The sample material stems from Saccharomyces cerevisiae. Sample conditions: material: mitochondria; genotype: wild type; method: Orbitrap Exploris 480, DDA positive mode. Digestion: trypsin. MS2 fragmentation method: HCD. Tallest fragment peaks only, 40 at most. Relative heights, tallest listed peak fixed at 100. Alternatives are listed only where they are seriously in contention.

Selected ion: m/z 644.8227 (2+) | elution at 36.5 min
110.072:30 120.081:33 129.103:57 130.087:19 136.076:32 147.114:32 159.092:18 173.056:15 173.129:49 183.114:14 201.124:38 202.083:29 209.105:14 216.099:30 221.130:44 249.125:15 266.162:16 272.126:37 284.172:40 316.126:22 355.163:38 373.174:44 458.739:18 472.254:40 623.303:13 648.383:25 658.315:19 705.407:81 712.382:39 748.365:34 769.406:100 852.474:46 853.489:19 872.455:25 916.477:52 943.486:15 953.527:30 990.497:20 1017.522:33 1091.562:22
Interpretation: GDVTFGPM[Oxidation]LAHK
Reliability: 99%
Elemental formula: C57H89N15O17S; Monoisotopic mass: 1287.6282 Da; Mass error: +2.1 ppm; Explained intensity: 74%; Bonds covered: 7 of 11; Order not shown by the fragments: G1-D2, P7-A10
Ion assignments: y1 147.11, y2 284.17, y6 712.38, y7 769.41, y8 916.48, y8^2 458.74, y9 1017.52, b2 173.06, b3 272.13, b4 373.17, y1-H2O 129.10, y1-NH3 130.09, y2-H2O 266.16, y6-CH4SO 648.38, y7-CH4SO 705.41, y8-CH4SO 852.47, y9-CH4SO 953.53, b4-H2O 355.16, internal-VT-CO 173.13, internal-VT-H2O 183.11, internal-VT 201.12, internal-AH 209.11, internal-TF-CO 221.13, internal-TF 249.13, immonium H 110.07, immonium F 120.08